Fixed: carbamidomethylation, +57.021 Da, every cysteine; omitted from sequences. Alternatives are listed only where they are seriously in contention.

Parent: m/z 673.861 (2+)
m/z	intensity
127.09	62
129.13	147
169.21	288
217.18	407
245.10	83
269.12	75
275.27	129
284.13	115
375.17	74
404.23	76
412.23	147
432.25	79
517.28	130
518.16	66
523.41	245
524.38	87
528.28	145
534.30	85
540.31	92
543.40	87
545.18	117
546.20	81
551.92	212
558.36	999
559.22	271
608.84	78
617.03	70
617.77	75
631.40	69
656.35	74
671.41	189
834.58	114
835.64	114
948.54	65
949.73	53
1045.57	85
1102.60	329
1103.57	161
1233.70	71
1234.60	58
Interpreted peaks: 275.27: y(2) +KK, 404.23: y(3) +E, 558.36: y(5) +PG, 671.41: y(6) +I, 834.58: y(7) +Y, 948.54: y(8) +N, 1045.57: y(9) +P, 523.41: y(9)^2+, 1102.60: y(10) +G, 551.92: y(10)^2+, 1233.70: y(11) +M, 245.10: b(2) +IM, 129.13: y(1)-18, 540.31: y(5)-18, 284.13: b(3)-18, 217.18: a(2), 559.22: y(5) 13C, 1103.57: y(10) 13C, 1234.60: y(11) 13C
Matches:
#1 IMGPNYIPGEKK - almost certain, 99%
Modified residues: none
Calculated mass: 1345.7064 Da
From protein: Elongation factor 2 (LOS1, Q9ASR1)
Location: 411-422
Species: Arabidopsis thaliana
Observed mass: 1345.707 Da

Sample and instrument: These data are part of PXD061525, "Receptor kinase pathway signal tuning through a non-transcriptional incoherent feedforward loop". Origin (species): Arabidopsis thaliana. Sample conditions: treatment: mock; material: seedlings; time: 2 h treatment; extract: anti-GFP immunoprecipitate, MAKR5 gel band 60-100 kDa. Enzyme used for proteolysis: trypsin. Data were collected on Orbitrap Fusion. Fragment tolerance: 0.5 m/z.